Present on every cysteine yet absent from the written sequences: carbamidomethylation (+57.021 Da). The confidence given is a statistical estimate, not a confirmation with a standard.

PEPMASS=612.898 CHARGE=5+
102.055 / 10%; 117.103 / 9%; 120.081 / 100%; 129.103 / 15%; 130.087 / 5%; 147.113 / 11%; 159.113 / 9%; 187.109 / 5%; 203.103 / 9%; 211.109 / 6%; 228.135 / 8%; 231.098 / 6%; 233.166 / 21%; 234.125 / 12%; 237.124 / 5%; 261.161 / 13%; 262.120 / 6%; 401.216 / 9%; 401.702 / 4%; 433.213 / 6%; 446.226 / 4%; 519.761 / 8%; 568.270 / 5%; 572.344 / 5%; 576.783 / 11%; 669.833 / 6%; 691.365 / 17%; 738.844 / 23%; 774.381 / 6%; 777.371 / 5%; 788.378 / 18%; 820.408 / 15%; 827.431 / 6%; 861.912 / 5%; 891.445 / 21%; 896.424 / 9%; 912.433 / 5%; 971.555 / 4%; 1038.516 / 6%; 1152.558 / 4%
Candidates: {"FLEEAKNH(ox)YQAEVFSVNFAESEEAKK": 0.35, "other": 0.65}
Observed mass: 3059.454 Da
Marked peaks:
imm E 102.06
imm F 120.08
y_1-H2O 129.10
y_1-NH3 130.09
y_1 147.11
int(SV-CO) 159.11
int(SV) 187.11
a_2 233.17
int(NF-CO) 234.13
b_2 261.16
int(NF) 262.12
y_7-H2O++ 401.70
y_8++ 446.23
y_9++ 519.76
y_10-NH3++ 568.27
y_10++ 576.78
y_12++ 669.83
y_6 691.37
b_12++ 738.84
b_13++ 788.38
y_7 820.41
b_14++ 861.91
y_8 891.45
b_15-H2O++ 896.42
y_9 1038.52
y_10 1152.56

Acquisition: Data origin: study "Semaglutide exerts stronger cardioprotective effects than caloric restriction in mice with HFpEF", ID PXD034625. The sample was taken from Mus musculus. Conditions of this sample: material: blood plasma. Digestion: trypsin. Fragmentation method: HCD.